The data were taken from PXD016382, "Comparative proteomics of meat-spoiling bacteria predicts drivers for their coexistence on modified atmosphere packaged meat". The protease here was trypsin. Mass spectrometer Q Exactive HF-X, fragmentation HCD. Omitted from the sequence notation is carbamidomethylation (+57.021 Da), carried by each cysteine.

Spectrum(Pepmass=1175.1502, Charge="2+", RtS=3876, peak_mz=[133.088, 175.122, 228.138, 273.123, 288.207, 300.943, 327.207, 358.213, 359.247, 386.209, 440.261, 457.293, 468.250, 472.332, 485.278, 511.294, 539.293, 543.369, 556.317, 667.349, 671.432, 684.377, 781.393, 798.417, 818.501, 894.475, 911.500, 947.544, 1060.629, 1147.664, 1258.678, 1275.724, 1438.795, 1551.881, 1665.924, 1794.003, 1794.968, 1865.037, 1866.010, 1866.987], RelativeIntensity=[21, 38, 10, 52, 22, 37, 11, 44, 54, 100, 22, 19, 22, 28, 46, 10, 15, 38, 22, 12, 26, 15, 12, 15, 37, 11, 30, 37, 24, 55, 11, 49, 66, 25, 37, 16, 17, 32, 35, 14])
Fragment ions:
y1	175.122
internal NL	228.138
b3	273.123
y2	288.207
internal NLV	327.207
a4	358.213
y3	359.247
b4	386.209
b5-NH3	468.250
y4	472.332
b5	485.278
b6-NH3	539.293
y5	543.369
b6	556.317
b7-NH3	667.349
y6	671.432
b7	684.377
b8-NH3	781.393
b8	798.417
y7	818.501
b9-NH3	894.475
b9	911.500
y8	947.544
y9	1060.629
y10	1147.664
y11	1275.724
y12	1438.795
y13	1551.881
y14	1665.924
Best match: ASNLVAQNLYQSLEFQALAIR, probability 99%
Modifications: none
Monoisotopic mass: 2348.2488 Da
Intensity explained: 80%
Bond coverage: 18 of 20
Protein match: Ribosomal protein S18 alanine N-acetyltransferase (rimI, A0A2X0QX38)
Location: 111-131
Neutral mass: 2348.286 Da
Order not fixed by the main ion series: A1-N3